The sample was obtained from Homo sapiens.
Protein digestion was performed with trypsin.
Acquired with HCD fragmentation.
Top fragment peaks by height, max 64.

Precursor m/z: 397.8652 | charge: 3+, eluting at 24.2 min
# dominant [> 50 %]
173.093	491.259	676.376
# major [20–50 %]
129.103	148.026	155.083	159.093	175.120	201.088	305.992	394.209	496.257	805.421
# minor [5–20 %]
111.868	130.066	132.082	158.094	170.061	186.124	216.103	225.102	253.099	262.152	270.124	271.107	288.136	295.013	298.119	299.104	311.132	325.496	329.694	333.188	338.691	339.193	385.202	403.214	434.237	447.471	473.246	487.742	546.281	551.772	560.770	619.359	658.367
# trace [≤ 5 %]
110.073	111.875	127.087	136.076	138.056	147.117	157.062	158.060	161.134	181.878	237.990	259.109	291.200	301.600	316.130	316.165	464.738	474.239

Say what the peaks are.
175.120,y1
262.152,y2
333.188,y3
434.237,y4
491.259,y5
619.359,y6
676.376,y7
338.691,y7++
805.421,y8
403.214,y8++
496.257,y9++
560.770,y10++
201.088,b2
158.094,y1-NH3
316.165,y3-NH3
473.246,y5-H2O
474.239,y5-NH3
658.367,y7-H2O
394.209,y8-H2O++
487.742,y9-NH3++
551.772,y10-H2O++
173.093,a2
186.124,GK internal
288.136,EW-CO internal
298.119,EW-H2O internal
316.130,EW internal
159.093,immonium W

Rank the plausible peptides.
1. AEWEGKGTASR (99%)

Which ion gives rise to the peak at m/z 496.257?
The annotation at m/z 496.257 is y9++, which stands for the last 9 residues (WEGKGTASR), charge 2+.

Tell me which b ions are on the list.
b2.

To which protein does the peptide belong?
WD repeat-containing protein 26 (WDR26, Q9H7D7), residues 269 to 279.

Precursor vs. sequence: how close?
A theoretical m/z of 397.8633 puts the error at +4.8 ppm.